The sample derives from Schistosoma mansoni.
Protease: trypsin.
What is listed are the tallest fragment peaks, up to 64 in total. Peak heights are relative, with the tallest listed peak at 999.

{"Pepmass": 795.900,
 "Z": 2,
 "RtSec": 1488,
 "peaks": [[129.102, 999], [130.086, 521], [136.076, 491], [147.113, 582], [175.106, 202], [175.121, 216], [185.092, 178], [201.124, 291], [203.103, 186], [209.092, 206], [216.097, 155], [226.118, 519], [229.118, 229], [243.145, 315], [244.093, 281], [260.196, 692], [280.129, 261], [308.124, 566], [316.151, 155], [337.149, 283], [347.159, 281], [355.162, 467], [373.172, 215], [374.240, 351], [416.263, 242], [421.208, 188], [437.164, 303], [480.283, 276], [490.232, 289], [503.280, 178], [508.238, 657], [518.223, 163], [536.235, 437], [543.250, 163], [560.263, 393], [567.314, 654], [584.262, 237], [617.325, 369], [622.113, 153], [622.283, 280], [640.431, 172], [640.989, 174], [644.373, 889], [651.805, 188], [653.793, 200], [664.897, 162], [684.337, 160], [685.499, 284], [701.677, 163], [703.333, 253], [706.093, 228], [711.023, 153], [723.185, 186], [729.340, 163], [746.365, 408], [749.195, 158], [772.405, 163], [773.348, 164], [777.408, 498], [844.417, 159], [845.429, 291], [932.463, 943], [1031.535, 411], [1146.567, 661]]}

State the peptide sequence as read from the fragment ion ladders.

With a charge of 2+, the precursor at m/z 795.900 amounts to 1589.785 Da as a neutral molecule.

y ladder, read from the C-terminal end, beginning with water plus a proton (19.018):
y1 147.113: +128.095 = K
y2 260.196: +113.083 = L/I
y3 374.240: +114.044 = N
y4 503.280: +129.040 = E
y5 617.325: +114.045 = N
y(n) 932.463: +315.138 = a gap that may be E + W (this step gives no order)
y(n) 1031.535: +99.072 = V
y(n) 1146.567: +115.032 = D
Spacing between the final y ion and MH+: 444.23 = an unresolved gap

From a start of one proton (1.007), the b ions read from the N-terminal end:
b2 203.103: +202.096 = a gap that may be A + M, or T + T (this step gives no order)
b(n) 560.263: +357.160 = an unresolved gap
b(n) 746.365: +186.102 = a gap that may be S + V (this step gives no order)
b(n) 845.429: +99.064 = V

b 203.103 plus y 1146.567 differs from the neutral mass plus two protons by 242.13 = a gap that may be E + L/I, or K + N (this step gives no order)
b 746.365 plus y 932.463 differs from the neutral mass plus two protons by 87.03 = S
b 845.429 plus y 617.325 differs from the neutral mass plus two protons by 129.05 = E

Reading, N- to C-terminus: [202.096 Da][242.13 Da]DVSVENENLK (unresolved stretches are given as masses). Read L as L or I.

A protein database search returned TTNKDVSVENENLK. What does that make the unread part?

202.096: TT, 202.095 by calculation
242.13: NK, 242.138 by calculation
The peptide's calculated mass is 1589.790 Da.

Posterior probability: 99%
Peak annotations:
y1-H2O	129.102
y1-NH3	130.086
y1	147.113
a2	175.106
b2-H2O	185.092
b2	203.103
y2	260.196
SVE internal	316.151
y3	374.240
y4	503.280
b5	560.263
y5	617.325
b7-NH3	729.340
b7	746.365
b8	845.429
y8	932.463
y9	1031.535
y10	1146.567